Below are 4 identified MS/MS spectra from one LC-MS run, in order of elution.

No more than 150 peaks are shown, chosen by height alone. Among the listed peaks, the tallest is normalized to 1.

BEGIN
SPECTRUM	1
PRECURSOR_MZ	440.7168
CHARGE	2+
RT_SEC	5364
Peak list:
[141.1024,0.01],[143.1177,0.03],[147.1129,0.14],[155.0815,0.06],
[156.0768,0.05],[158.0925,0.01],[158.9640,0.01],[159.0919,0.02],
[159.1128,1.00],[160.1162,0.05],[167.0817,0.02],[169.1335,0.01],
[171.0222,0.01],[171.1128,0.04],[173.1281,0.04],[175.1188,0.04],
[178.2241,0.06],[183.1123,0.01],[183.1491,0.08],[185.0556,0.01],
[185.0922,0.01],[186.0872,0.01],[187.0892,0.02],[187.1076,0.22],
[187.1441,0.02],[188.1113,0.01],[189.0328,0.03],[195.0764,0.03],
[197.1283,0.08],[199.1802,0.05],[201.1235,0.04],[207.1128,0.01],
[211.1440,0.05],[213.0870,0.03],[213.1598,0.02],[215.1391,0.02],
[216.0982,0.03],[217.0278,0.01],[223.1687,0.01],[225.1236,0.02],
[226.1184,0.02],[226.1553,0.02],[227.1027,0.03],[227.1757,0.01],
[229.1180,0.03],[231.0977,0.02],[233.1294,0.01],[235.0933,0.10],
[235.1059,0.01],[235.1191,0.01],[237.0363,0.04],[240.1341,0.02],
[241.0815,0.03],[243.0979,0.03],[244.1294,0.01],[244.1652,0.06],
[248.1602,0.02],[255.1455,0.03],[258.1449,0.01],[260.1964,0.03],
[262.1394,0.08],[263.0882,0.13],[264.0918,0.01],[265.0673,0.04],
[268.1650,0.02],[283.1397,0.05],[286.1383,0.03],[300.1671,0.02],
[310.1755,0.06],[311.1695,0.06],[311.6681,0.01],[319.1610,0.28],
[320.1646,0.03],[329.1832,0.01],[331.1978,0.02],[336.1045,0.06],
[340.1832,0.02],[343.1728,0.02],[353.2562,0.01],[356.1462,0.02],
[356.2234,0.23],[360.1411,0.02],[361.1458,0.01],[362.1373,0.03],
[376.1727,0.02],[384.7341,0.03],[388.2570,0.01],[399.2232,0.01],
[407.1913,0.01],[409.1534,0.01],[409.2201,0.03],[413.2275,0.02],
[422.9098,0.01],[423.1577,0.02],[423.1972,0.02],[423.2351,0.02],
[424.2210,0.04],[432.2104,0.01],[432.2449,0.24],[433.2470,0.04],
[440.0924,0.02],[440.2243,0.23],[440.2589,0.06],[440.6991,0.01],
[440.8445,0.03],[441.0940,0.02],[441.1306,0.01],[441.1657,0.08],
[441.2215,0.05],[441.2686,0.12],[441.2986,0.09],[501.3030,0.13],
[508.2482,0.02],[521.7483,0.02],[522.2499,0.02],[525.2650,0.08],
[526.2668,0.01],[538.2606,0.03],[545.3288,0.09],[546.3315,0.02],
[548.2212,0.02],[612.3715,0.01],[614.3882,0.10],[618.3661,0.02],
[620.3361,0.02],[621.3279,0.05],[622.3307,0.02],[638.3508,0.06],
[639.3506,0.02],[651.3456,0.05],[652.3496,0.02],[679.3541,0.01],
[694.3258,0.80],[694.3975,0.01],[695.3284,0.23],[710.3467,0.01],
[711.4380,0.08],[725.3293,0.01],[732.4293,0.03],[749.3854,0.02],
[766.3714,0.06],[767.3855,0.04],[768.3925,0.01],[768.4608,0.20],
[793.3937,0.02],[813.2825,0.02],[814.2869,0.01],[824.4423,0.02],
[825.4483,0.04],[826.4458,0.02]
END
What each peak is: 147.1129 y1+; 262.1394 y2+; 319.1610 y3+; 432.2449 y4+; 545.3288 y5+; 694.3258 y6+; 793.3937 y7+; 187.1076 b2+; 336.1045 b3+; 244.1294 y2-H2O+; 159.1128 a2+; 143.1177 internal IG-CO; 171.1128 internal IG; 199.1802 internal LI-CO; 227.1757 internal LI; 235.0933 internal C[Methylthio]L-CO; 263.0882 internal C[Methylthio]L; 286.1383 internal IGD; 376.1727 internal C[Methylthio]LI; 399.2232 internal LIGD; 160.1162 a2+ isotope; 188.1113 b2+ isotope; 264.0918 internal C[Methylthio]L isotope; 320.1646 y3+ isotope; 433.2470 y4+ isotope; 546.3315 y5+ isotope; 695.3284 y6+ isotope
Candidate: SVC[Methylthio]LIGDK
ID confidence: 99%
Precursor error: -0.4 ppm | Residues whose order the peaks leave open: none

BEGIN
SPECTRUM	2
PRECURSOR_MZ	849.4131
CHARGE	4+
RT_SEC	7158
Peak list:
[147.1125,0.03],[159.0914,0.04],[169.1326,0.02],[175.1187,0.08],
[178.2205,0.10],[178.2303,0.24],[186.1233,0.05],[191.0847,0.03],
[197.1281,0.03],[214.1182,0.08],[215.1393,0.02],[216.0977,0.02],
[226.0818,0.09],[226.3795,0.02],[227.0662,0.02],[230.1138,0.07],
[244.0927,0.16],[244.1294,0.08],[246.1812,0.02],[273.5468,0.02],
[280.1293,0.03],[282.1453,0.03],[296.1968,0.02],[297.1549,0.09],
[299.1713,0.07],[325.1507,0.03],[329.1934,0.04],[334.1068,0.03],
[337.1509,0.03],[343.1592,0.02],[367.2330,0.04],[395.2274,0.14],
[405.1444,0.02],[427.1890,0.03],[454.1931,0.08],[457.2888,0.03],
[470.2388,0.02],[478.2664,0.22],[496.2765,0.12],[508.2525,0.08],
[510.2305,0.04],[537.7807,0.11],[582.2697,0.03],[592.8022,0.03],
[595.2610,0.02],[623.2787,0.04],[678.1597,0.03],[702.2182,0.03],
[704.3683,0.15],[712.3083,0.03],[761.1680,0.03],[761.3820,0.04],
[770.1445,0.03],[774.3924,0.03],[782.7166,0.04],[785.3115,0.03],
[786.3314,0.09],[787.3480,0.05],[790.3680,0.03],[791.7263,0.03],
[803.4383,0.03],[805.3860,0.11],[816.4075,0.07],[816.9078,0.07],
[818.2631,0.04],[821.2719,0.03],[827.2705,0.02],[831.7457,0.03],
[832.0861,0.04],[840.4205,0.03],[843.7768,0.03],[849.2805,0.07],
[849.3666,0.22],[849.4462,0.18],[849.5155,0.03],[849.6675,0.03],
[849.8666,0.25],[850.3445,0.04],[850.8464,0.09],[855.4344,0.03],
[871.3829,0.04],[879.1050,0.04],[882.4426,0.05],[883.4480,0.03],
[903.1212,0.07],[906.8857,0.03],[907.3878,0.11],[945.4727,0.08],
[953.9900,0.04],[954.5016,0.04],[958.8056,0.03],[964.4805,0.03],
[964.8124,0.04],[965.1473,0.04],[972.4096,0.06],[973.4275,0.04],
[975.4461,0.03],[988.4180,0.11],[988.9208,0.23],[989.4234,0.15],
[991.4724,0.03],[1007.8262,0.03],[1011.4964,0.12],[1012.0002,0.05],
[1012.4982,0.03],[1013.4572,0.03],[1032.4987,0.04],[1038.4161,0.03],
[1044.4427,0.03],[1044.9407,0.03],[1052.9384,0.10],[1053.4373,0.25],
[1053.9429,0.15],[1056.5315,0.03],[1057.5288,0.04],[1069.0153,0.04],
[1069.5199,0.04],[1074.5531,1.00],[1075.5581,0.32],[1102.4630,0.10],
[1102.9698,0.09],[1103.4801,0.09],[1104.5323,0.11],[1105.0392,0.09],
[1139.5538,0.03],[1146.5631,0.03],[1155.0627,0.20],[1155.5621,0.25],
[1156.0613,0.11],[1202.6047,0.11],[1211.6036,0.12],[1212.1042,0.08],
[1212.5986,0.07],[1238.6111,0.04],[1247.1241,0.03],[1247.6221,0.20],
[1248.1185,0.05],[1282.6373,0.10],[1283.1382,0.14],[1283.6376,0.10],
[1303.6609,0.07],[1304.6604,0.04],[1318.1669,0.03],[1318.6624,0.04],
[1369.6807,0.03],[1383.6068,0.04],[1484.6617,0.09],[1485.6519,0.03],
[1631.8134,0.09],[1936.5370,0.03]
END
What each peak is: 147.1125 y1+; 871.3829 y7+; 1631.8134 y15+; 816.4075 y15++; 953.9900 y17++; 1011.4964 y18++; 1069.0153 y19++; 1104.5323 y20++; 1155.0627 y21++; 1211.6036 y22++; 1247.1241 y23++; 831.7457 y23+++; 1282.6373 y24++; 855.4344 y24+++; 1318.1669 y25++; 879.1050 y25+++; 945.4727 y28+++; 964.4805 y29+++; 244.1294 b3+; 973.4275 b12+; 427.1890 y7-H2O++; 1146.5631 y21-NH3++; 1202.6047 y22-H2O++; 1238.6111 y23-NH3++; 1056.5315 b23-H2O++; 214.1182 internal AAA; 226.0818 internal EGG-H2O; 244.0927 internal EGG; 367.2330 internal PLGV; 405.1444 internal GSME; 816.9078 y15++ isotope; 832.0861 y23+++ isotope; 964.8124 y29+++ isotope; 965.1473 y29+++ 2nd isotope; 1012.0002 y18++ isotope; 1012.4982 y18++ 2nd isotope; 1069.5199 y19++ isotope; 1105.0392 y20++ isotope; 1155.5621 y21++ isotope; 1156.0613 y21++ 2nd isotope; 1212.1042 y22++ isotope; 1212.5986 y22++ 2nd isotope; 1283.1382 y24++ isotope; 1283.6376 y24++ 2nd isotope; 1318.6624 y25++ isotope
Candidate: VGSMEGGAAAAALTADDFKPLGVGLSHSENHQEK
ID confidence: 90%
Precursor error: -0.8 ppm | Residues whose order the peaks leave open: V1-S3, M4-E5, G7-A9, F18-K19, P20-H27, S28-E33

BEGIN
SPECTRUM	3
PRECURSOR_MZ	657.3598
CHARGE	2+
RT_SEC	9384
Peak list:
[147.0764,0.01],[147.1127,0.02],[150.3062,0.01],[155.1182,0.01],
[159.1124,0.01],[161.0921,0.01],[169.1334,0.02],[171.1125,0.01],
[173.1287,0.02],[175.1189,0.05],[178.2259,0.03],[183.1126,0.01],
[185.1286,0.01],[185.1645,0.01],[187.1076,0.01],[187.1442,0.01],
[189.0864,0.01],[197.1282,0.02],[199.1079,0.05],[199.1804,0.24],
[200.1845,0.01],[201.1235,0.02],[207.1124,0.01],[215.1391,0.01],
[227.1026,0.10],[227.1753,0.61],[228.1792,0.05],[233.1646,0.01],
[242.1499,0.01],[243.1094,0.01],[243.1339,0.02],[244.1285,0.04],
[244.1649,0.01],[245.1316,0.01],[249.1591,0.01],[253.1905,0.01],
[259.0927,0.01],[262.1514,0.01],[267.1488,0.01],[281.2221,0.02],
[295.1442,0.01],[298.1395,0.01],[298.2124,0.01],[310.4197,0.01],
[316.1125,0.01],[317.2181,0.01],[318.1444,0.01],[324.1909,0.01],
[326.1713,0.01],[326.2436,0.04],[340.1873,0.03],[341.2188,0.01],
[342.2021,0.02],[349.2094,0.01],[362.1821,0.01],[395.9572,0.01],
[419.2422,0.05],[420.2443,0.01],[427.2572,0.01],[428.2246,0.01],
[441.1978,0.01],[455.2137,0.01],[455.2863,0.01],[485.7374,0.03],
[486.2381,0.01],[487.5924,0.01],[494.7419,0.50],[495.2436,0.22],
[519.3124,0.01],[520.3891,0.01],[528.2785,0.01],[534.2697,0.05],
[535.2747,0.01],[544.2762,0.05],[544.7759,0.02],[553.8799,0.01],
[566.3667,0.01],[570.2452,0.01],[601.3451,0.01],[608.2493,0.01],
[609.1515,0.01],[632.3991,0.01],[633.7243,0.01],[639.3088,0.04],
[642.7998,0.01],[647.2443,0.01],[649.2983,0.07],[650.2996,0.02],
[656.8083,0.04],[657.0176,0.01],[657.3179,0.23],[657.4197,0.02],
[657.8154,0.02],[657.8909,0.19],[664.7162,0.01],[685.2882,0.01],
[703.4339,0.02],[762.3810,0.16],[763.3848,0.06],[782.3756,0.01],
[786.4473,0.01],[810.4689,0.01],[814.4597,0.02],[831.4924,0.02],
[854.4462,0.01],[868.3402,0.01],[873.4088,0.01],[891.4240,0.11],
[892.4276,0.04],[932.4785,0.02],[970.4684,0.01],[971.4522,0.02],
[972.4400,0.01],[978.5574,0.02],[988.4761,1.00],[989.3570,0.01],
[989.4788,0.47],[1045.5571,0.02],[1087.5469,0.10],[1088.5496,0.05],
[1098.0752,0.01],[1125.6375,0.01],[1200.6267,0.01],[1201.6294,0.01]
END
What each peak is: 175.1189 y1+; 419.2422 y3+; 534.2697 y4+; 649.2983 y5+; 762.3810 y6+; 891.4240 y7+; 988.4761 y8+; 494.7419 y8++; 1087.5469 y9+; 544.2762 y9++; 1200.6267 y10+; 227.1753 b2+; 326.2436 b3+; 873.4088 y7-H2O+; 970.4684 y8-H2O+; 971.4522 y8-NH3+; 485.7374 y8-H2O++; 199.1804 a2+; 169.1334 internal VP-CO; 197.1282 internal VP; 199.1079 internal PE-CO; 215.1391 internal EI-CO; 227.1026 internal PE; 243.1339 internal EI; 245.1316 internal IM; 326.1713 internal VPE; 340.1873 internal PEI; 455.2137 internal PEID; 200.1845 a2+ isotope; 228.1792 b2+ isotope; 420.2443 y3+ isotope; 486.2381 y8-H2O++ isotope; 495.2436 y8++ isotope; 535.2747 y4+ isotope; 544.7759 y9++ isotope; 650.2996 y5+ isotope; 763.3848 y6+ isotope; 892.4276 y7+ isotope; 989.4788 y8+ isotope; 1088.5496 y9+ isotope; 1201.6294 y10+ isotope
Candidate: LLVPEIDDIMR
ID confidence: 99%
Precursor error: -0.8 ppm | Residues whose order the peaks leave open: I9-M10

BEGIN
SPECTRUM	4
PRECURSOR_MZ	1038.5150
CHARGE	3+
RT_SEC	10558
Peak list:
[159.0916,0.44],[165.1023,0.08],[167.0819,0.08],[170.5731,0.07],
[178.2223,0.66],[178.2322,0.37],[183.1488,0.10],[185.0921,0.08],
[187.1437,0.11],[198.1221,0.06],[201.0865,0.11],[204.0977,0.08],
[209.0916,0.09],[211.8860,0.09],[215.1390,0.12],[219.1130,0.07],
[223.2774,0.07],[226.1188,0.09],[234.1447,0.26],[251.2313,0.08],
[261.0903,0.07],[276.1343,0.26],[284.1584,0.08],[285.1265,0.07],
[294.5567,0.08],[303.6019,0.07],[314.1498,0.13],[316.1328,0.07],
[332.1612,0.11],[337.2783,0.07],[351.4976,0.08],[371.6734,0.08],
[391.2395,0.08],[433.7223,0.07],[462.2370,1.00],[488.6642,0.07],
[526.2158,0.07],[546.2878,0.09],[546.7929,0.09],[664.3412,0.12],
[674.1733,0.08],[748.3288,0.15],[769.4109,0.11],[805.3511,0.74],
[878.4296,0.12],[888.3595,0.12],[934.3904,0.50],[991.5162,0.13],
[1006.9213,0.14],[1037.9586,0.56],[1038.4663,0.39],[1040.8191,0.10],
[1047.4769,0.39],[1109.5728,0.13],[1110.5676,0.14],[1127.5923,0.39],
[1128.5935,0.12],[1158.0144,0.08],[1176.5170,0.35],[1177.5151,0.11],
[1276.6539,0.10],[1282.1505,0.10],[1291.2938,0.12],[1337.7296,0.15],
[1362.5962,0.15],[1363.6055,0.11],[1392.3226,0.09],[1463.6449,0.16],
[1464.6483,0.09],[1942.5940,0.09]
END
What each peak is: 234.1447 y2+; 462.2370 y4+; 748.3288 y7+; 805.3511 y8+; 934.3904 y9+; 1047.4769 y10+; 1176.5170 y11+; 1362.5962 y12+; 1463.6449 y13+; 1127.5923 b10+; 1337.7296 b12+; 769.4109 b14++; 1109.5728 b10-H2O+; 1110.5676 b10-NH3+; 187.1437 internal LT-CO; 201.0865 internal AE; 215.1390 internal LT; 316.1328 internal PMS; 159.0916 Imm-W; 1128.5935 b10+ isotope; 1177.5151 y11+ isotope; 1363.6055 y12+ isotope; 1464.6483 y13+ isotope
Candidate: KIPENLTETTPIAELTWELEGGNDPMSK
ID confidence: 90%
Precursor error: -1.4 ppm | Residues whose order the peaks leave open: K1-T10, P11-I12, A13-E14, G22-D24, P25-M26, S27-K28

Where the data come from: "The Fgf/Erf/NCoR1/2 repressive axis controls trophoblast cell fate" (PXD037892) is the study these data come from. Sample source (organism): Mus musculus. The study asks how Fgf/Erk signalling inhibition in mouse trophoblast stem cells turns the repressor Erf into a partner of the NCoR1/2 co-repressor complex to drive differentiation. Flag-tagged Erf or Tbl1x was pulled down from nuclear extracts of PD0325901-treated cells and interactors were identified by mass spectrometry. These two runs are Tbl1x-3xFlag pull-downs after PD treatment. Experimental condition: strain: TSGFP trophoblast stem cell line; material: trophoblast stem cells; genotype: Tbl1x-3xFlag overexpression; treatment: PD0325901; dose: 3 µM; extract: anti-FLAG co-immunoprecipitation of nuclear extract, on-bead digest; method: Orbitrap Fusion Lumos. The proteins were cleaved with trypsin. Ion dissociation was performed by HCD.